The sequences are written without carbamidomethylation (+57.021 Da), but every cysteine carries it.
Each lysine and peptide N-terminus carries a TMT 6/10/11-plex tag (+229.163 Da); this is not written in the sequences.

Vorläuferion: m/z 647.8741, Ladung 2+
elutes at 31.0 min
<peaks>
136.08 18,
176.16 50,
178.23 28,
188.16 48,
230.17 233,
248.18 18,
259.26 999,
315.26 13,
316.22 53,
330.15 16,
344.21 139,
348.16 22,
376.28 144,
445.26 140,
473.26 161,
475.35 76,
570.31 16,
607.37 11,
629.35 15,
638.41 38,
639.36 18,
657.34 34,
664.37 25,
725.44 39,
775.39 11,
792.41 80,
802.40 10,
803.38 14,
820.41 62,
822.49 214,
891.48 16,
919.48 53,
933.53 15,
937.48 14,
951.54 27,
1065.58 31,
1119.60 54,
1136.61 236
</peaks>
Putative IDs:
* NEPSYVK - 0.99
Molecular formula: C53[13C]8H97N11[15N]2O17; Calculated mass: 1293.7334 Da; Error: +0.2 ppm; Intensity explained: 52%; From protein: Uncharacterized metal-dependent hydrolase YabD (yabD, P37545); Protein's organism: Bacillus subtilis; Neutral mass: 1293.734 Da
Annotated peaks:
mz,ion
376.28,y1
475.35,y2
638.41,y3
725.44,y4
822.49,y5
951.54,y6
344.21,b1
473.26,b2
570.31,b3
657.34,b4
820.41,b5
919.48,b6
933.53,y6-H2O
802.40,b5-H2O
803.38,b5-NH3
316.22,a1
445.26,a2
629.35,a4
792.41,a5
891.48,a6
639.36,precursor-NH3++
330.15,int PSY-H2O
348.16,int PSY
136.08,Imm-Y
230.17,cleaved tag

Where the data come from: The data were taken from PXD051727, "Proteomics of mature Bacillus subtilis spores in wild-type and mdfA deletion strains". The sample was obtained from Bacillus subtilis PY79. Sample details: strain: PY79; material: mature spores; extract: high pH reversed-phase peptide fraction; fraction: 3. Enzymatic digestion was performed using trypsin. Instrument used: Orbitrap Fusion.